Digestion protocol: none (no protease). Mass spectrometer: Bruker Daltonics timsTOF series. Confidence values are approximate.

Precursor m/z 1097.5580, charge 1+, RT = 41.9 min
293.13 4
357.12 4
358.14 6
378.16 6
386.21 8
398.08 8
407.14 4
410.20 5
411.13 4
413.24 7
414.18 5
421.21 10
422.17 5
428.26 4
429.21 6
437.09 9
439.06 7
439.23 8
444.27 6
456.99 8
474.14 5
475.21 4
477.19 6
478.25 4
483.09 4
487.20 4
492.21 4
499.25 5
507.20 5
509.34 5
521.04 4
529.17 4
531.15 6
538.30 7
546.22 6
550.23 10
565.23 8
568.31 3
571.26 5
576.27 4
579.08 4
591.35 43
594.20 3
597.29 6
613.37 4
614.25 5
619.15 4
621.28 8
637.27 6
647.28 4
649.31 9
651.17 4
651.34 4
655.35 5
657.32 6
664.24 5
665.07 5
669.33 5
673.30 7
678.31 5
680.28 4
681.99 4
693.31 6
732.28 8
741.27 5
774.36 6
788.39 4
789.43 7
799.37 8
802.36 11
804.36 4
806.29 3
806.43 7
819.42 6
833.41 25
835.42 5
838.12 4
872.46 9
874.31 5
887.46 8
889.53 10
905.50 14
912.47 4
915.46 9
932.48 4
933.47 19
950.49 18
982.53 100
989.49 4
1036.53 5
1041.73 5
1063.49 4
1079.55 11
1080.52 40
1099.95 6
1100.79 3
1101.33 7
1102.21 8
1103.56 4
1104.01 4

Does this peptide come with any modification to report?
None to report.

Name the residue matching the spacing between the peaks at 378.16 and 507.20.
The difference is 129.04, which corresponds to glutamate (E), residue mass 129.04.

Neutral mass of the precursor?
M = (m/z − 1.00728) × 1 = 1096.551 Da.

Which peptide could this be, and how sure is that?
  DYVEGLRVF | very strong

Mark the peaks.
591.35 y5; 982.53 y8; 378.16 b3; 507.20 b4; 833.41 b7; 932.48 b8; 546.22 b5-H2O; 915.46 b8-NH3; 1079.55 prec-H2O; 1080.52 prec-NH3

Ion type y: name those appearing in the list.
y5 and y8.

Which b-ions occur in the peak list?
b3, b4, b7 and b8.

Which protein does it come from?
Myosin light polypeptide 6 (MYL6, P60660), residues 88 to 96.